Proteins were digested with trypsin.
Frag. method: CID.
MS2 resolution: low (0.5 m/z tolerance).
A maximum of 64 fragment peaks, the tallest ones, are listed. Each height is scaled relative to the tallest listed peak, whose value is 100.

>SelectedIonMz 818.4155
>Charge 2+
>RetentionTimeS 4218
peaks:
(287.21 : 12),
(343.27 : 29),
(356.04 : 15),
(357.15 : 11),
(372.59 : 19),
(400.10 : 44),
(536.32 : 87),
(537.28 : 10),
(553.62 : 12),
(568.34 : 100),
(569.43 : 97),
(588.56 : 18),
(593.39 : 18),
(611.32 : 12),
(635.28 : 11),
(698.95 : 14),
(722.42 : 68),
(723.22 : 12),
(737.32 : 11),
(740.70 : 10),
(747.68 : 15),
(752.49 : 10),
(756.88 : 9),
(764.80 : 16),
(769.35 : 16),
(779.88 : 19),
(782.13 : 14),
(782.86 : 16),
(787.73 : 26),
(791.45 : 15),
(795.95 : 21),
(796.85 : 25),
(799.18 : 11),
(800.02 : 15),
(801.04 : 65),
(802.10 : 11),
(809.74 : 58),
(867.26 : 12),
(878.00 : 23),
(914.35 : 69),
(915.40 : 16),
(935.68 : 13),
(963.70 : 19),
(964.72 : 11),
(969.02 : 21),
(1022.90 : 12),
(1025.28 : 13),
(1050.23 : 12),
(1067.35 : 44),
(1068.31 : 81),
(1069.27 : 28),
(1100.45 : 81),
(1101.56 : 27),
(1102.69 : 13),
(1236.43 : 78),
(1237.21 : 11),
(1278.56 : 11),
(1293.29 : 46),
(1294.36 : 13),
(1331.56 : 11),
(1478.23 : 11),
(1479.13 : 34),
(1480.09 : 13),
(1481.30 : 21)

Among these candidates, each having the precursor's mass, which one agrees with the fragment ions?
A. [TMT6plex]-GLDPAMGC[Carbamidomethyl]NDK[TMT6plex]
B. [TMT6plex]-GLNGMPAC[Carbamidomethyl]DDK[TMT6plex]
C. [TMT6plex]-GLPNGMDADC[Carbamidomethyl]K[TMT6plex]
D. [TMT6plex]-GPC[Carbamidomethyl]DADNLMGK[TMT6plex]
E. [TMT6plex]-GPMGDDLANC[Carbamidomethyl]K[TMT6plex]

The answer is C, [TMT6plex]-GLPNGMDADC[Carbamidomethyl]K[TMT6plex].

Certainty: fairly confident, 95%
Peak labels: 536.32 y2, 1100.45 b9, 1236.43 y9, 914.35 b7, 722.42 y4, 809.74 precursor-H2O++, 400.10 b2, 1101.56 b9 isotope, 593.39 b4-H2O, 915.40 b7 isotope, 1025.28 y7, 287.21 b1, 611.32 b4, 723.22 y4 isotope, 799.18 b6, 1331.56 y10-H2O, 537.28 y2 isotope